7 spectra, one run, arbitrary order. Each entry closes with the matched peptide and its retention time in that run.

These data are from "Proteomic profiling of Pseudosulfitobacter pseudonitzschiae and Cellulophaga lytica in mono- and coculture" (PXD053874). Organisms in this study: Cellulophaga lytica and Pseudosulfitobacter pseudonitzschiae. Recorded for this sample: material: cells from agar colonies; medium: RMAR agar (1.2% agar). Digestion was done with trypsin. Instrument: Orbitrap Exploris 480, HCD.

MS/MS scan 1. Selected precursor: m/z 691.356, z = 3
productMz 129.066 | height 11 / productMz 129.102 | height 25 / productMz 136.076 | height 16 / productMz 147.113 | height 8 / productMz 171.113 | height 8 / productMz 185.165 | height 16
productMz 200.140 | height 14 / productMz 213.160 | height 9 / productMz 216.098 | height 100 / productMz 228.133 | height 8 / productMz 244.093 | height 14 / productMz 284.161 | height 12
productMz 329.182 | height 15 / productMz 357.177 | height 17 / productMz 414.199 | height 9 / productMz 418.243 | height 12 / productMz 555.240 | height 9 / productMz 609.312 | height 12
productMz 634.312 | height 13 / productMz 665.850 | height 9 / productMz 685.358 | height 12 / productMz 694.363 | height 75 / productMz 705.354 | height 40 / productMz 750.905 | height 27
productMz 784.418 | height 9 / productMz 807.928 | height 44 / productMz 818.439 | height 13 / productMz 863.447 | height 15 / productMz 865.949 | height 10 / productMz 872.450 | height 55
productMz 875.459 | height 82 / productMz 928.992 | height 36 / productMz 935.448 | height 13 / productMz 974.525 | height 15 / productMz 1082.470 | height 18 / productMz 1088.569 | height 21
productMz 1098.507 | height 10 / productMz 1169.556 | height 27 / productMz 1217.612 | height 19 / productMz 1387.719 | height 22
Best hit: TNIENIGLENVGIATDRDK 90%
Peak labels:
productMz 129.066 | height 11 | id unknown / productMz 129.102 | height 25 | id y1-H2O / productMz 136.076 | height 16 | id unknown / productMz 147.113 | height 8 | id y1 / productMz 171.113 | height 8 | id int(IG) / productMz 185.165 | height 16 | id unknown
productMz 200.140 | height 14 | id int(NI-CO) / productMz 213.160 | height 9 | id unknown / productMz 216.098 | height 100 | id b2 / productMz 228.133 | height 8 | id int(NI) / productMz 244.093 | height 14 | id int(EN) / productMz 284.161 | height 12 | id unknown
productMz 329.182 | height 15 | id b3 / productMz 357.177 | height 17 | id int(NIE) / productMz 414.199 | height 9 | id int(ENIG) / productMz 418.243 | height 12 | id y3 / productMz 555.240 | height 9 | id b5-NH3 / productMz 609.312 | height 12 | id y11^2+
productMz 634.312 | height 13 | id y5 / productMz 665.850 | height 9 | id y12^2+ / productMz 685.358 | height 12 | id b6 / productMz 694.363 | height 75 | id y13^2+ / productMz 705.354 | height 40 | id y6 / productMz 750.905 | height 27 | id y14^2+
productMz 784.418 | height 9 | id unknown / productMz 807.928 | height 44 | id y15^2+ / productMz 818.439 | height 13 | id y7 / productMz 863.447 | height 15 | id y16-H2O^2+ / productMz 865.949 | height 10 | id unknown / productMz 872.450 | height 55 | id y16^2+
productMz 875.459 | height 82 | id y8 / productMz 928.992 | height 36 | id y17^2+ / productMz 935.448 | height 13 | id unknown / productMz 974.525 | height 15 | id y9 / productMz 1082.470 | height 18 | id unknown / productMz 1088.569 | height 21 | id y10
productMz 1098.507 | height 10 | id unknown / productMz 1169.556 | height 27 | id unknown / productMz 1217.612 | height 19 | id y11 / productMz 1387.719 | height 22 | id y13
Eluted at 29.7 min

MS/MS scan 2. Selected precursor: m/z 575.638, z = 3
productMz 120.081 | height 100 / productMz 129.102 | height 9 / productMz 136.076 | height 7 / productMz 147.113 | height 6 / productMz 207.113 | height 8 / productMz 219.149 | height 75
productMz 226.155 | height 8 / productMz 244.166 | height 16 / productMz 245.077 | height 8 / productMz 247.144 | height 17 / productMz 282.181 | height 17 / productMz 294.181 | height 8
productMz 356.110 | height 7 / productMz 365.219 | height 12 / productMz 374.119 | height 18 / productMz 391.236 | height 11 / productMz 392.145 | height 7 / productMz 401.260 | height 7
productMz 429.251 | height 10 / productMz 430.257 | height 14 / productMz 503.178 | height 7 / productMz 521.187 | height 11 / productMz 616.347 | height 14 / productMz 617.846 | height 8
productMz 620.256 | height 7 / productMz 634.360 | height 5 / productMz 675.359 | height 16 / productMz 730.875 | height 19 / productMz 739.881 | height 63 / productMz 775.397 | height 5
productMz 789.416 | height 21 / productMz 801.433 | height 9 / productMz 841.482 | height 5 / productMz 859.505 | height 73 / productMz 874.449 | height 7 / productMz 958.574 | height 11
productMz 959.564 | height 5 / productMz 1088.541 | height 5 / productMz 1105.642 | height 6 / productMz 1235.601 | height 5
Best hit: FVEDEFVPKKDFPK 99%
Peak labels:
productMz 120.081 | height 100 | id immonium F / productMz 129.102 | height 9 | id y1-H2O / productMz 136.076 | height 7 | id unknown / productMz 147.113 | height 6 | id y1 / productMz 207.113 | height 8 | id unknown / productMz 219.149 | height 75 | id a2
productMz 226.155 | height 8 | id y2-H2O / productMz 244.166 | height 16 | id y2 / productMz 245.077 | height 8 | id int(ED) / productMz 247.144 | height 17 | id b2 / productMz 282.181 | height 17 | id unknown / productMz 294.181 | height 8 | id unknown
productMz 356.110 | height 7 | id int(EDE-H2O) / productMz 365.219 | height 12 | id unknown / productMz 374.119 | height 18 | id int(EDE) / productMz 391.236 | height 11 | id y3 / productMz 392.145 | height 7 | id int(DEF) / productMz 401.260 | height 7 | id unknown
productMz 429.251 | height 10 | id unknown / productMz 430.257 | height 14 | id y7^2+ / productMz 503.178 | height 7 | id unknown / productMz 521.187 | height 11 | id int(EDEF) / productMz 616.347 | height 14 | id y5-H2O / productMz 617.846 | height 8 | id y10^2+
productMz 620.256 | height 7 | id b5 / productMz 634.360 | height 5 | id y5 / productMz 675.359 | height 16 | id y11^2+ / productMz 730.875 | height 19 | id y12-H2O^2+ / productMz 739.881 | height 63 | id y12^2+ / productMz 775.397 | height 5 | id unknown
productMz 789.416 | height 21 | id y13^2+ / productMz 801.433 | height 9 | id unknown / productMz 841.482 | height 5 | id unknown / productMz 859.505 | height 73 | id y7 / productMz 874.449 | height 7 | id unknown / productMz 958.574 | height 11 | id y8
productMz 959.564 | height 5 | id unknown / productMz 1088.541 | height 5 | id unknown / productMz 1105.642 | height 6 | id y9 / productMz 1235.601 | height 5 | id unknown
Eluted at 25.7 min

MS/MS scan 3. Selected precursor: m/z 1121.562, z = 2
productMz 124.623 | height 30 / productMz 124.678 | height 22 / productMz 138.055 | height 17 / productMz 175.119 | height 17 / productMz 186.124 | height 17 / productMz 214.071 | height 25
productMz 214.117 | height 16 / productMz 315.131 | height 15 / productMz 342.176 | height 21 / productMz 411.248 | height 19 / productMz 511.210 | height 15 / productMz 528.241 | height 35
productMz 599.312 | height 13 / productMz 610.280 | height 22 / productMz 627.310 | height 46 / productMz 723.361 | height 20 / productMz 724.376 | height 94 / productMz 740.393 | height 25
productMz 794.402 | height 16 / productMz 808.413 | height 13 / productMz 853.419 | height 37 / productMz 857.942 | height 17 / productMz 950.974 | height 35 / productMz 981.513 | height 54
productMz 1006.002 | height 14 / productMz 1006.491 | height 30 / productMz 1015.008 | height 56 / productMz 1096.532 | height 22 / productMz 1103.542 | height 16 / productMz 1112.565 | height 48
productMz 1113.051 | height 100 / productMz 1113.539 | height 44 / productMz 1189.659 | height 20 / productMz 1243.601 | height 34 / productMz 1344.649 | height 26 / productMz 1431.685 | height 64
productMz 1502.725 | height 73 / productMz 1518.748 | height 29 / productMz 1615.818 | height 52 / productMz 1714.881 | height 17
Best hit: NVQGEVIASTFDKEPSEHVR 99%
Peak labels:
productMz 124.623 | height 30 | id unknown / productMz 124.678 | height 22 | id unknown / productMz 138.055 | height 17 | id unknown / productMz 175.119 | height 17 | id y1 / productMz 186.124 | height 17 | id a2 / productMz 214.071 | height 25 | id unknown
productMz 214.117 | height 16 | id b2 / productMz 315.131 | height 15 | id int(QGE) / productMz 342.176 | height 21 | id b3 / productMz 411.248 | height 19 | id y3 / productMz 511.210 | height 15 | id b5-NH3 / productMz 528.241 | height 35 | id b5
productMz 599.312 | height 13 | id a6 / productMz 610.280 | height 22 | id b6-NH3 / productMz 627.310 | height 46 | id b6 / productMz 723.361 | height 20 | id b7-NH3 / productMz 724.376 | height 94 | id y6 / productMz 740.393 | height 25 | id b7
productMz 794.402 | height 16 | id b8-NH3 / productMz 808.413 | height 13 | id b15^2+ / productMz 853.419 | height 37 | id y7 / productMz 857.942 | height 17 | id y15^2+ / productMz 950.974 | height 35 | id y17^2+ / productMz 981.513 | height 54 | id y8
productMz 1006.002 | height 14 | id y18-H2O^2+ / productMz 1006.491 | height 30 | id y18-NH3^2+ / productMz 1015.008 | height 56 | id y18^2+ / productMz 1096.532 | height 22 | id y9 / productMz 1103.542 | height 16 | id unknown / productMz 1112.565 | height 48 | id parent-H2O^2+
productMz 1113.051 | height 100 | id parent-NH3^2+ / productMz 1113.539 | height 44 | id unknown / productMz 1189.659 | height 20 | id unknown / productMz 1243.601 | height 34 | id y10 / productMz 1344.649 | height 26 | id y11 / productMz 1431.685 | height 64 | id y12
productMz 1502.725 | height 73 | id y13 / productMz 1518.748 | height 29 | id b14 / productMz 1615.818 | height 52 | id b15 / productMz 1714.881 | height 17 | id y15
Eluted at 24.7 min

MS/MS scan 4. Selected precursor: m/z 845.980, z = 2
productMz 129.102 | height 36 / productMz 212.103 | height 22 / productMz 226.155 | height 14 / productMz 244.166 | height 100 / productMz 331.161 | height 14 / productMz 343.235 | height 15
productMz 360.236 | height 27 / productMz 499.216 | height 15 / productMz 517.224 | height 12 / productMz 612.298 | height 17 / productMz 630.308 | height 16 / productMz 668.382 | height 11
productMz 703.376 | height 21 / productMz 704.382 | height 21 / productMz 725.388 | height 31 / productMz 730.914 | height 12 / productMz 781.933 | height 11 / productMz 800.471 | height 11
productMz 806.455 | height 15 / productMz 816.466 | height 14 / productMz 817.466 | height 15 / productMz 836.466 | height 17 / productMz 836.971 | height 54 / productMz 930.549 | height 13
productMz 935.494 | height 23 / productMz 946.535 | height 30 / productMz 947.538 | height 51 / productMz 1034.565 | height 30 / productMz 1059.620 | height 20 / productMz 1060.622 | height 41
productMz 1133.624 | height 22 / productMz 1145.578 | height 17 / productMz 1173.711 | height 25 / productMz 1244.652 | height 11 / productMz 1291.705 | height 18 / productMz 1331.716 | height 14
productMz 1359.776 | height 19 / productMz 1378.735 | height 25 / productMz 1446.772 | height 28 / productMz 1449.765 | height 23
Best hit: KLASGTVVEAFLDKGR 99%
Peak labels:
productMz 129.102 | height 36 | id unknown / productMz 212.103 | height 22 | id unknown / productMz 226.155 | height 14 | id unknown / productMz 244.166 | height 100 | id unknown / productMz 331.161 | height 14 | id unknown / productMz 343.235 | height 15 | id unknown
productMz 360.236 | height 27 | id y3 / productMz 499.216 | height 15 | id unknown / productMz 517.224 | height 12 | id unknown / productMz 612.298 | height 17 | id unknown / productMz 630.308 | height 16 | id unknown / productMz 668.382 | height 11 | id unknown
productMz 703.376 | height 21 | id unknown / productMz 704.382 | height 21 | id unknown / productMz 725.388 | height 31 | id y14^2+ / productMz 730.914 | height 12 | id unknown / productMz 781.933 | height 11 | id y15^2+ / productMz 800.471 | height 11 | id unknown
productMz 806.455 | height 15 | id y7 / productMz 816.466 | height 14 | id unknown / productMz 817.466 | height 15 | id unknown / productMz 836.466 | height 17 | id unknown / productMz 836.971 | height 54 | id parent-H2O^2+ / productMz 930.549 | height 13 | id unknown
productMz 935.494 | height 23 | id y8 / productMz 946.535 | height 30 | id unknown / productMz 947.538 | height 51 | id unknown / productMz 1034.565 | height 30 | id y9 / productMz 1059.620 | height 20 | id unknown / productMz 1060.622 | height 41 | id unknown
productMz 1133.624 | height 22 | id y10 / productMz 1145.578 | height 17 | id unknown / productMz 1173.711 | height 25 | id unknown / productMz 1244.652 | height 11 | id unknown / productMz 1291.705 | height 18 | id y12 / productMz 1331.716 | height 14 | id b13
productMz 1359.776 | height 19 | id unknown / productMz 1378.735 | height 25 | id y13 / productMz 1446.772 | height 28 | id unknown / productMz 1449.765 | height 23 | id y14
Looks chimeric with: ASATGELIFDNVKVPK (2+), giving y2 (244.166) | b4 (331.161) | y3 (343.235) | b6 (517.224) | b7 (630.308) | y8 (946.535) | y9 (1059.620)
Eluted at 30.4 min

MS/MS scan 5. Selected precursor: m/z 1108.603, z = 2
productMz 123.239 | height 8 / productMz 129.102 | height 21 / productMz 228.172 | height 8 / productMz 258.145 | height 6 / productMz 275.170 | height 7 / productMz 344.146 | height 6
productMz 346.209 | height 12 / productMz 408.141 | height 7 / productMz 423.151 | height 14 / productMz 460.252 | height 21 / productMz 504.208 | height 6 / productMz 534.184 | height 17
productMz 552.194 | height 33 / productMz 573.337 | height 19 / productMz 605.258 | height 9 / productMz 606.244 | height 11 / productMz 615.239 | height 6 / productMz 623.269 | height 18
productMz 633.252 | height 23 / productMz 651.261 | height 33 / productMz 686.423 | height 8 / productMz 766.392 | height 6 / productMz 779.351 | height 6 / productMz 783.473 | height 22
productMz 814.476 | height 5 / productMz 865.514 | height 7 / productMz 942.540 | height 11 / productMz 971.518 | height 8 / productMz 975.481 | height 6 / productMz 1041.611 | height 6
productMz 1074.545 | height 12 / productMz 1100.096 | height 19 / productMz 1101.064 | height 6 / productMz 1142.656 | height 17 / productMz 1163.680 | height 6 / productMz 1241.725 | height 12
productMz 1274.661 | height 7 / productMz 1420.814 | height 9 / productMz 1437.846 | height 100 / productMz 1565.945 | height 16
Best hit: GSYDEVKPVVTVQQILNAQK 99%
Peak labels:
productMz 123.239 | height 8 | id unknown / productMz 129.102 | height 21 | id y1-H2O / productMz 228.172 | height 8 | id int(VK) / productMz 258.145 | height 6 | id y2-NH3 / productMz 275.170 | height 7 | id y2 / productMz 344.146 | height 6 | id int(DEV)
productMz 346.209 | height 12 | id y3 / productMz 408.141 | height 7 | id int(YDE) / productMz 423.151 | height 14 | id b4 / productMz 460.252 | height 21 | id y4 / productMz 504.208 | height 6 | id unknown / productMz 534.184 | height 17 | id b5-H2O
productMz 552.194 | height 33 | id b5 / productMz 573.337 | height 19 | id y5 / productMz 605.258 | height 9 | id unknown / productMz 606.244 | height 11 | id unknown / productMz 615.239 | height 6 | id unknown / productMz 623.269 | height 18 | id a6
productMz 633.252 | height 23 | id b6-H2O / productMz 651.261 | height 33 | id b6 / productMz 686.423 | height 8 | id y6 / productMz 766.392 | height 6 | id unknown / productMz 779.351 | height 6 | id b7 / productMz 783.473 | height 22 | id y14^2+
productMz 814.476 | height 5 | id y7 / productMz 865.514 | height 7 | id unknown / productMz 942.540 | height 11 | id y8 / productMz 971.518 | height 8 | id b18^2+ / productMz 975.481 | height 6 | id b9 / productMz 1041.611 | height 6 | id y9
productMz 1074.545 | height 12 | id b10 / productMz 1100.096 | height 19 | id parent-NH3^2+ / productMz 1101.064 | height 6 | id unknown / productMz 1142.656 | height 17 | id y10 / productMz 1163.680 | height 6 | id unknown / productMz 1241.725 | height 12 | id y11
productMz 1274.661 | height 7 | id b12 / productMz 1420.814 | height 9 | id y13-NH3 / productMz 1437.846 | height 100 | id y13 / productMz 1565.945 | height 16 | id y14
Eluted at 35.7 min

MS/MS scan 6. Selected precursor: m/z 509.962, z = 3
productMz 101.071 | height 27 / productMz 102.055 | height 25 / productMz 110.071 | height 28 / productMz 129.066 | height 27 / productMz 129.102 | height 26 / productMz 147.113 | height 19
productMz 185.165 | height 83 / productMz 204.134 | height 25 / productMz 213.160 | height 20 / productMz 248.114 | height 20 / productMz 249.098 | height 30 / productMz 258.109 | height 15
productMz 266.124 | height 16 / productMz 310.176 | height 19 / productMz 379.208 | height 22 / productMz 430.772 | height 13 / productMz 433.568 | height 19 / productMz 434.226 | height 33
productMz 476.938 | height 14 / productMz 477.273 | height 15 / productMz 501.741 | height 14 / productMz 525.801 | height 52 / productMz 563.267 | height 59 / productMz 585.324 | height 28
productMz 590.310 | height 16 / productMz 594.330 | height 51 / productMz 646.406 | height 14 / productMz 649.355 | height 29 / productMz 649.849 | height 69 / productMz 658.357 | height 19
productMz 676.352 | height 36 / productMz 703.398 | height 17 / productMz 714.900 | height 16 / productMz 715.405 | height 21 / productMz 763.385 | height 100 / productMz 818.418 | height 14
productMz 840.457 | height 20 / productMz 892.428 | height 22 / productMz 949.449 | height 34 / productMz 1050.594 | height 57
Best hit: VIQHPIHLKEEGK 99%
Peak labels:
productMz 101.071 | height 27 | id immonium Q / productMz 102.055 | height 25 | id immonium E / productMz 110.071 | height 28 | id immonium H / productMz 129.066 | height 27 | id unknown / productMz 129.102 | height 26 | id y1-H2O / productMz 147.113 | height 19 | id y1
productMz 185.165 | height 83 | id a2 / productMz 204.134 | height 25 | id y2 / productMz 213.160 | height 20 | id b2 / productMz 248.114 | height 20 | id unknown / productMz 249.098 | height 30 | id unknown / productMz 258.109 | height 15 | id unknown
productMz 266.124 | height 16 | id int(QH) / productMz 310.176 | height 19 | id unknown / productMz 379.208 | height 22 | id int(IQH) / productMz 430.772 | height 13 | id unknown / productMz 433.568 | height 19 | id unknown / productMz 434.226 | height 33 | id unknown
productMz 476.938 | height 14 | id y12^3+ / productMz 477.273 | height 15 | id y8^2+ / productMz 501.741 | height 14 | id unknown / productMz 525.801 | height 52 | id y9^2+ / productMz 563.267 | height 59 | id unknown / productMz 585.324 | height 28 | id y10-H2O^2+
productMz 590.310 | height 16 | id y5 / productMz 594.330 | height 51 | id y10^2+ / productMz 646.406 | height 14 | id unknown / productMz 649.355 | height 29 | id y11-H2O^2+ / productMz 649.849 | height 69 | id y11-NH3^2+ / productMz 658.357 | height 19 | id y11^2+
productMz 676.352 | height 36 | id unknown / productMz 703.398 | height 17 | id y6 / productMz 714.900 | height 16 | id y12^2+ / productMz 715.405 | height 21 | id y12^2+ isotope / productMz 763.385 | height 100 | id unknown / productMz 818.418 | height 14 | id unknown
productMz 840.457 | height 20 | id y7 / productMz 892.428 | height 22 | id unknown / productMz 949.449 | height 34 | id unknown / productMz 1050.594 | height 57 | id y9
Looks chimeric with: AGESIESAEK (2+), giving b2 (129.066) | b3 (258.109) | y4 (434.226) | y5 (563.267) | y6 (676.352) | y7 (763.385) | y8 (892.428) | y9 (949.449)
Eluted at 9.9 min

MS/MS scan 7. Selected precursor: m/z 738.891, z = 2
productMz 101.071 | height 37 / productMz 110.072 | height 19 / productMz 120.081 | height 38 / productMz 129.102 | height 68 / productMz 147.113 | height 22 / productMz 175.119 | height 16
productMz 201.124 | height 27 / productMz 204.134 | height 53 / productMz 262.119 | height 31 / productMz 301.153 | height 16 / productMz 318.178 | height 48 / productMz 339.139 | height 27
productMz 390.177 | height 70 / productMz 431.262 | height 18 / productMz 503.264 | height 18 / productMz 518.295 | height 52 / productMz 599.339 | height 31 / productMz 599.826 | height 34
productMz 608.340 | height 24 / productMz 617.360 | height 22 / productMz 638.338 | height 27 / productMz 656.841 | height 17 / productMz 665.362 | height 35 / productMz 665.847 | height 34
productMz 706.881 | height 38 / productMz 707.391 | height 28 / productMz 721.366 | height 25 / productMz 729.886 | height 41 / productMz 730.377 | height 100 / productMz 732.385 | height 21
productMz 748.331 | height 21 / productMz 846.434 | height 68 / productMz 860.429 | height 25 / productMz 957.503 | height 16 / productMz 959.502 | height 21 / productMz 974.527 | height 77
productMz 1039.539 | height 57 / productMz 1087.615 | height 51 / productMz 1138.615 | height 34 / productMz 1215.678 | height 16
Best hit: FNQLKNDVSLNGK 90%
Peak labels:
productMz 101.071 | height 37 | id immonium Q / productMz 110.072 | height 19 | id unknown / productMz 120.081 | height 38 | id immonium F / productMz 129.102 | height 68 | id y1-H2O / productMz 147.113 | height 22 | id y1 / productMz 175.119 | height 16 | id unknown
productMz 201.124 | height 27 | id int(SL) / productMz 204.134 | height 53 | id y2 / productMz 262.119 | height 31 | id b2 / productMz 301.153 | height 16 | id y3-NH3 / productMz 318.178 | height 48 | id y3 / productMz 339.139 | height 27 | id unknown
productMz 390.177 | height 70 | id b3 / productMz 431.262 | height 18 | id y4 / productMz 503.264 | height 18 | id b4 / productMz 518.295 | height 52 | id y5 / productMz 599.339 | height 31 | id unknown / productMz 599.826 | height 34 | id y11-NH3^2+
productMz 608.340 | height 24 | id y11^2+ / productMz 617.360 | height 22 | id y6 / productMz 638.338 | height 27 | id unknown / productMz 656.841 | height 17 | id b12-H2O^2+ / productMz 665.362 | height 35 | id y12^2+ / productMz 665.847 | height 34 | id b12^2+
productMz 706.881 | height 38 | id unknown / productMz 707.391 | height 28 | id unknown / productMz 721.366 | height 25 | id unknown / productMz 729.886 | height 41 | id parent-H2O^2+ / productMz 730.377 | height 100 | id parent-NH3^2+ / productMz 732.385 | height 21 | id y7
productMz 748.331 | height 21 | id unknown / productMz 846.434 | height 68 | id y8 / productMz 860.429 | height 25 | id b7 / productMz 957.503 | height 16 | id y9-NH3 / productMz 959.502 | height 21 | id b8 / productMz 974.527 | height 77 | id y9
productMz 1039.539 | height 57 | id unknown / productMz 1087.615 | height 51 | id y10 / productMz 1138.615 | height 34 | id unknown / productMz 1215.678 | height 16 | id y11
Eluted at 18.8 min